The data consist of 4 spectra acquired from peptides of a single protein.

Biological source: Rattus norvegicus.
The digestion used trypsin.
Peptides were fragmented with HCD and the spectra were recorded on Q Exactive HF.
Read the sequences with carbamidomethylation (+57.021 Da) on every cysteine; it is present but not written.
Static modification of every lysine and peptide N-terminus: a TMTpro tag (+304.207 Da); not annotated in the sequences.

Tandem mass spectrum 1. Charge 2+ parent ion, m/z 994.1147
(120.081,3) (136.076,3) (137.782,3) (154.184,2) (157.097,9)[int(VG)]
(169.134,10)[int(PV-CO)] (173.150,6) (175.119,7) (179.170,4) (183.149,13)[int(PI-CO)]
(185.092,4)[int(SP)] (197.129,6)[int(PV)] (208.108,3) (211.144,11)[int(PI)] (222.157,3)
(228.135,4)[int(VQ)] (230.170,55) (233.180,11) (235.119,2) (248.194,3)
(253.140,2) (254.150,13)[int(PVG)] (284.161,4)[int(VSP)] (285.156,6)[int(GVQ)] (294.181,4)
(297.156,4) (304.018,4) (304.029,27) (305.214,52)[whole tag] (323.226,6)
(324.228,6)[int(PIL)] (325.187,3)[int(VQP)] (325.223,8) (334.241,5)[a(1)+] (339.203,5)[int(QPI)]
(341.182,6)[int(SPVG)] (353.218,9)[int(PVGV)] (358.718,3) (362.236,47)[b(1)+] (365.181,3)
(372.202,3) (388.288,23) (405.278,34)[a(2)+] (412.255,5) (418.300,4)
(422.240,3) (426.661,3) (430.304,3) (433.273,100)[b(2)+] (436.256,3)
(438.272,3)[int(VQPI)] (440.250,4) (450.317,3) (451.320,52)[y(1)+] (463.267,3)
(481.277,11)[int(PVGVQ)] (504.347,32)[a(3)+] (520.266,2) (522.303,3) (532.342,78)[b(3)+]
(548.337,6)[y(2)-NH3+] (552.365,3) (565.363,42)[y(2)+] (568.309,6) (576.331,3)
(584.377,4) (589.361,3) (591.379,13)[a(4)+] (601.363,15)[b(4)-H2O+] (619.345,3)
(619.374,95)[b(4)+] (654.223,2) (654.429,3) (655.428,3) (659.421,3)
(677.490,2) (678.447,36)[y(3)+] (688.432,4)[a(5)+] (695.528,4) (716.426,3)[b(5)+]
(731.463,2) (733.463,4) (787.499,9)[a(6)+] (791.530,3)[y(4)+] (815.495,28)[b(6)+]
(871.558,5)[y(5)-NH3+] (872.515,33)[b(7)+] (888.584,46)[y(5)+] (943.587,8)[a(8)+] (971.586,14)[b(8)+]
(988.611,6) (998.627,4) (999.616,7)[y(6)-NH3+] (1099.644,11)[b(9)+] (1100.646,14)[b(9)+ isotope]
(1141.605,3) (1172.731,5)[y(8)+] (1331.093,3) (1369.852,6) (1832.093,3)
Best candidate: GAVSPVGVQPILNK
Estimated confidence: 99%
Other contenders: none in contention

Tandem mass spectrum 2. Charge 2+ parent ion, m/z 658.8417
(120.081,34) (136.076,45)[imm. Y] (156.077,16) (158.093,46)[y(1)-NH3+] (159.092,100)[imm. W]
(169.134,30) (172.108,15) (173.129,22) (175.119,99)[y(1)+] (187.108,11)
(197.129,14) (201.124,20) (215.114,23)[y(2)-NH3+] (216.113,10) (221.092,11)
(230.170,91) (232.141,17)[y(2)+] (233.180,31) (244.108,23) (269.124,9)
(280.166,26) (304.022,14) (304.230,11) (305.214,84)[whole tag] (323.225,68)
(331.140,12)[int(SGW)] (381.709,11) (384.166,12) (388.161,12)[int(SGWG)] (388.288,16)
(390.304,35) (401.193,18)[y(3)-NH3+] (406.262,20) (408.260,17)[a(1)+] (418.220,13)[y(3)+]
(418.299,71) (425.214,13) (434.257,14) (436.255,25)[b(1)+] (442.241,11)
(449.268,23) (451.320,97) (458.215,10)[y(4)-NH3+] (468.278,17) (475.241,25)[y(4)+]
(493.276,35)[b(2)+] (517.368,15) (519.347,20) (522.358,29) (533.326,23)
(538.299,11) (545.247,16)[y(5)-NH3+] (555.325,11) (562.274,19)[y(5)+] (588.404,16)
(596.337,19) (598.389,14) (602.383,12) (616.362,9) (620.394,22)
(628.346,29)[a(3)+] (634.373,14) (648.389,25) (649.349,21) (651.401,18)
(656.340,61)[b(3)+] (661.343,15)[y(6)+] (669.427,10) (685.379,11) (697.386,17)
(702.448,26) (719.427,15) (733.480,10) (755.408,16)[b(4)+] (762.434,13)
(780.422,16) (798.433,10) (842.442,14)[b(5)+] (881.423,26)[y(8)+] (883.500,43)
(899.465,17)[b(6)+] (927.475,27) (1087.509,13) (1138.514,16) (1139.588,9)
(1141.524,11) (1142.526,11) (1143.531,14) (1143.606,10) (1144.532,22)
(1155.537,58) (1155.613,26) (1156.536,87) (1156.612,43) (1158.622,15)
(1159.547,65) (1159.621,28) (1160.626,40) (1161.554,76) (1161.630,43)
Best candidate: MGYVSGWGR
Estimated confidence: 99%
Other contenders: none in contention

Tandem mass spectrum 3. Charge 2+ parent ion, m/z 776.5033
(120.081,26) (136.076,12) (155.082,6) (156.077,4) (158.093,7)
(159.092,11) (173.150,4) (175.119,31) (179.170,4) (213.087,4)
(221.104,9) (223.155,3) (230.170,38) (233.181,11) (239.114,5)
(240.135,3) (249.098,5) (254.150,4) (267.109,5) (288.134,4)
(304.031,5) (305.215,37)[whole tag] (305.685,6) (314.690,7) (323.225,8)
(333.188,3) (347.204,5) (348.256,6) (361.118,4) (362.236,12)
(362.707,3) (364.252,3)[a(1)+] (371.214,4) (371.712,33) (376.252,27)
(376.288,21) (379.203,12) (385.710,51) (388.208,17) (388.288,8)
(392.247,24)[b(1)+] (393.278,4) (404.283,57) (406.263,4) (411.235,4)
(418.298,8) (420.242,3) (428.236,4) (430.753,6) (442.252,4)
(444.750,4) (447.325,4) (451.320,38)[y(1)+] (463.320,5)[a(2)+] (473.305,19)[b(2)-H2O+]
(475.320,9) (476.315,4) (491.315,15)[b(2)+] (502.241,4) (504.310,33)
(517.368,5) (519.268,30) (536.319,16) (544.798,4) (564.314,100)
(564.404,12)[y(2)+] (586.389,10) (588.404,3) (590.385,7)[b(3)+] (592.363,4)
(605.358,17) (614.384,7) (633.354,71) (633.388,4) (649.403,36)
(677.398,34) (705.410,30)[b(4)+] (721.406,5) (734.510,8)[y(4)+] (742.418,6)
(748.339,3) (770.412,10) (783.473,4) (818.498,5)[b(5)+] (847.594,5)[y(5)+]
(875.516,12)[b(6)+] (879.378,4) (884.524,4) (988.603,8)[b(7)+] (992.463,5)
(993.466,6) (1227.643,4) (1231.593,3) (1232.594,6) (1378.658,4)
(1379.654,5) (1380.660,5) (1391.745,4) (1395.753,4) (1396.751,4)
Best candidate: SVVDIGLIK
Estimated confidence: 99%
Other contenders: none in contention
Likely also present: AQEHIFGM[+15.9949]VLMNDWSAR/3 at m/z 775.72, with 175.12 y(1)+, 333.19 y(3)+, 504.31 b(2)+, 519.27 y(4)+, 633.35 b(3)+, 748.34 y(6)+, 770.41 b(4)+, 879.38 y(7)+, 992.46 y(8)+

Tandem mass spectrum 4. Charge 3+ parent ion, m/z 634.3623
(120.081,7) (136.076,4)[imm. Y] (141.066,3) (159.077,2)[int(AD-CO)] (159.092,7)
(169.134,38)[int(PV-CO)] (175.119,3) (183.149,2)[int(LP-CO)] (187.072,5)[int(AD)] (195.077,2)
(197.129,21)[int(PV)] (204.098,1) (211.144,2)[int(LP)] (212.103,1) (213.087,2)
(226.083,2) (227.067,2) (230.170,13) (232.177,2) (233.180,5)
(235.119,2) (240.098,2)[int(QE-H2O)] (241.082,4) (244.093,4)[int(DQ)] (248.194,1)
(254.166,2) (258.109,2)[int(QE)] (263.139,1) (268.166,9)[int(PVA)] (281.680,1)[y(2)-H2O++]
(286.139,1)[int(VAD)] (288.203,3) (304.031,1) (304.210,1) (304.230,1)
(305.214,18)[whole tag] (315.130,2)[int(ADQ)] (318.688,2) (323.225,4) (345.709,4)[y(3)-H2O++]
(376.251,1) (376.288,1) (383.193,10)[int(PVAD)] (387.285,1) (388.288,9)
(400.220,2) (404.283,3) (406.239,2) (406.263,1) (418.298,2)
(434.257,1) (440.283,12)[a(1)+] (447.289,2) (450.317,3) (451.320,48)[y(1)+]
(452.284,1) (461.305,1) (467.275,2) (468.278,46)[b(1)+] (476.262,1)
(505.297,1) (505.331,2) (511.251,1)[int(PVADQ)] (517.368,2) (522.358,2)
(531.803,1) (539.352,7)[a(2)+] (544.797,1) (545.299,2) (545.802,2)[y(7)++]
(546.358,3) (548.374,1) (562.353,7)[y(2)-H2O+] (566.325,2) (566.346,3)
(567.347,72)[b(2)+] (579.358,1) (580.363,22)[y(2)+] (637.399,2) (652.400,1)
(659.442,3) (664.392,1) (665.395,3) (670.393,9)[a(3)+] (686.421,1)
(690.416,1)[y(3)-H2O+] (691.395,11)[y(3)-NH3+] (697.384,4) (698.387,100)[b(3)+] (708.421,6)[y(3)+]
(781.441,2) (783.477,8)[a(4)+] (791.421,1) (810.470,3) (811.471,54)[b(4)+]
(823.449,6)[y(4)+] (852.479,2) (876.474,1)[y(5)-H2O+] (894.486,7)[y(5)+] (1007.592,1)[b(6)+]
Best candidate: YVMLPVADQEK
Estimated confidence: 99%
Other contenders: none in contention

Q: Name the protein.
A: Haptoglobin (Hp, P06866).

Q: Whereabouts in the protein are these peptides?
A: SVVDIGLIK (184-192), MGYVSGWGR (219-227), YVMLPVADQEK (239-249), GAVSPVGVQPILNK (264-277).

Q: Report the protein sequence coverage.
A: Of the 347 residues in the protein, the peptides cover 43, or 12%.